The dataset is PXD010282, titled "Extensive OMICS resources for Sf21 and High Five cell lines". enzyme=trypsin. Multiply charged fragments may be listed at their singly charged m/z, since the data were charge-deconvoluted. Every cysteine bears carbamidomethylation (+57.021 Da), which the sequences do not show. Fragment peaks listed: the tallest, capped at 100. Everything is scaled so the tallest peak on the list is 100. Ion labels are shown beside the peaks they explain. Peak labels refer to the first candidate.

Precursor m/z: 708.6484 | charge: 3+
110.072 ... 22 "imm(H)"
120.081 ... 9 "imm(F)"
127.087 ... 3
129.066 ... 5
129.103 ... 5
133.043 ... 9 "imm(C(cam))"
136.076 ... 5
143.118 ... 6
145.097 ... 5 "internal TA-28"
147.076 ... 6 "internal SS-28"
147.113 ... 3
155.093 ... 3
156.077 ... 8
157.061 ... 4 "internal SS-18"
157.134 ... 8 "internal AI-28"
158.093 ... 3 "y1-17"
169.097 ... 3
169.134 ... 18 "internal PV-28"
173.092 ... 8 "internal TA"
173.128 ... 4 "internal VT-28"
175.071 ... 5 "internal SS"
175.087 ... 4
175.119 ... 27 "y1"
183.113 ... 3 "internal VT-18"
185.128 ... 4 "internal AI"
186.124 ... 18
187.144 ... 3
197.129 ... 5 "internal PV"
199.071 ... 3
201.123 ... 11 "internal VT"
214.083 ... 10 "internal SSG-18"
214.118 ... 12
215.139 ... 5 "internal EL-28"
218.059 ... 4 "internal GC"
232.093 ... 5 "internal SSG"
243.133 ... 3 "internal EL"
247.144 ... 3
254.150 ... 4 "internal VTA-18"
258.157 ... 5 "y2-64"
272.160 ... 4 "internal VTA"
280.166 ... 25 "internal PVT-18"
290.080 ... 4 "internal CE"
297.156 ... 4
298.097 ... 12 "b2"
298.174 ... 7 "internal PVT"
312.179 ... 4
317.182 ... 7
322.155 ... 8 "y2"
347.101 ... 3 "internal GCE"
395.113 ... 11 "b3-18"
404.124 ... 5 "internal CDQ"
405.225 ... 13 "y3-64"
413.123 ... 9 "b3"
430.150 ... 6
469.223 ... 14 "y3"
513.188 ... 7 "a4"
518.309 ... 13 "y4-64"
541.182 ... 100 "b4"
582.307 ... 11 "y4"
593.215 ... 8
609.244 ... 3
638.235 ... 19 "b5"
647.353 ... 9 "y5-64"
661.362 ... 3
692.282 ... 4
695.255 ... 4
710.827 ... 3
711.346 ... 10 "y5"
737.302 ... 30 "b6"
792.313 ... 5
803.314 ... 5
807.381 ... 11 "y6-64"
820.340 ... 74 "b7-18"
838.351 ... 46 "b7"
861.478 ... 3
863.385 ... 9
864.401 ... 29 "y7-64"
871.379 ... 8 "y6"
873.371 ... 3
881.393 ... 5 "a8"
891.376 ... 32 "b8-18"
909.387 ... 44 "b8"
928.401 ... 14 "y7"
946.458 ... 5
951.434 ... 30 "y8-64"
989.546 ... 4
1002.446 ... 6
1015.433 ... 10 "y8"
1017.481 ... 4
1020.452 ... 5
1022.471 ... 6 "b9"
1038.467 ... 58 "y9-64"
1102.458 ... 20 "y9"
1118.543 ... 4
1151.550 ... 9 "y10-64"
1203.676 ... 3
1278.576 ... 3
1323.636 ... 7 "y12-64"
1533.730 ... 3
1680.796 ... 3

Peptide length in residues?
It contains 18 residues.

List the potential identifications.
HCDQPVTAISSGCELFM[Oxidation]R [99%]

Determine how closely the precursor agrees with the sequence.
With a calculated m/z of 708.6484, the error comes to 0.0 ppm.

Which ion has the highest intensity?
m/z 541.182 = b4; the first 4 residues (HCDQ), charge 1+.

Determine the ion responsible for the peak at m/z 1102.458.
m/z 1102.458 is assigned as y9, that is, the last 9 residues (SSGCELFMR), charge 1+.